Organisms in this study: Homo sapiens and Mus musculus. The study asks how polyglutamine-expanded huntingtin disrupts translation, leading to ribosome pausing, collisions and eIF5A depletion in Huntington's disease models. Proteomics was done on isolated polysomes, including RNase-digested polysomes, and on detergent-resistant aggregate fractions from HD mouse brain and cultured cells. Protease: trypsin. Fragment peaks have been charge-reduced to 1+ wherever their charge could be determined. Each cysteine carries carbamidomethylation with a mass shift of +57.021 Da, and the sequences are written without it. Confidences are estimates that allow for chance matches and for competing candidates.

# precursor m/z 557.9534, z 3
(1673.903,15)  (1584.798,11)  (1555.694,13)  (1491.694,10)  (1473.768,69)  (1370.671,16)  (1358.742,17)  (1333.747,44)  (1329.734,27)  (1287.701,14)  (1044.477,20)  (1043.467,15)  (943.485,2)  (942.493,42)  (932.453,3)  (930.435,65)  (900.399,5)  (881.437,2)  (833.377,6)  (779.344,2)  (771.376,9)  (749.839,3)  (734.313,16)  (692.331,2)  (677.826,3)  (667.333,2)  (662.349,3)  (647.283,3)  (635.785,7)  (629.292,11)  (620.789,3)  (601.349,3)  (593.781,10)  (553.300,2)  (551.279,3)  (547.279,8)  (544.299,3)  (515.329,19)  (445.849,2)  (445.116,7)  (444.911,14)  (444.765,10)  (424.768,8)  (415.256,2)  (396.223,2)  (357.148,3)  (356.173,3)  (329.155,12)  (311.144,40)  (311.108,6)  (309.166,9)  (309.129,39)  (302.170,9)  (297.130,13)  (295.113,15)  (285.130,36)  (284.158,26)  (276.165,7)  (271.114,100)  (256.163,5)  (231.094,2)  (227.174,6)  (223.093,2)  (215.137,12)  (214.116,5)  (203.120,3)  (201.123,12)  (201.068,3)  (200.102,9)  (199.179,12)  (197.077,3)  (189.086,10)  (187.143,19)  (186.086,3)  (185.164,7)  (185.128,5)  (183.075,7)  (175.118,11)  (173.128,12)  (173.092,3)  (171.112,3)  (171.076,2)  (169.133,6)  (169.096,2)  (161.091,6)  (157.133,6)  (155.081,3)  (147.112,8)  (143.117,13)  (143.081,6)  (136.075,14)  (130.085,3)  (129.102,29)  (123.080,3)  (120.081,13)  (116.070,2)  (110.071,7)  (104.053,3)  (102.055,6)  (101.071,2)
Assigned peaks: 175.118 y1 +R | 647.283 y5 | 734.313 y6 +S | 833.377 y7 +V | 930.435 y8 +P | 1044.477 y9 +N | 593.781 y11^2 +AA | 629.292 y12^2 +A | 1370.671 y13 +L | 189.086 b2 +TS | 302.170 b3 +I | 415.256 b4 +L | 620.789 y12-17^2 | 171.076 b2-18 | 284.158 b3-18 | 161.091 a2 | 214.116 internal AAA | 256.163 internal LAA | 110.071 immonium H | 136.075 immonium Y
Proposed sequence: TSILAAANPVSGHYDR
Confidence in the match: 0.99
PTMs: none
Formula: C72H114N22O24
Precursor mass error: +0.4 ppm
Bond coverage: 10 of 15
Species: Mus musculus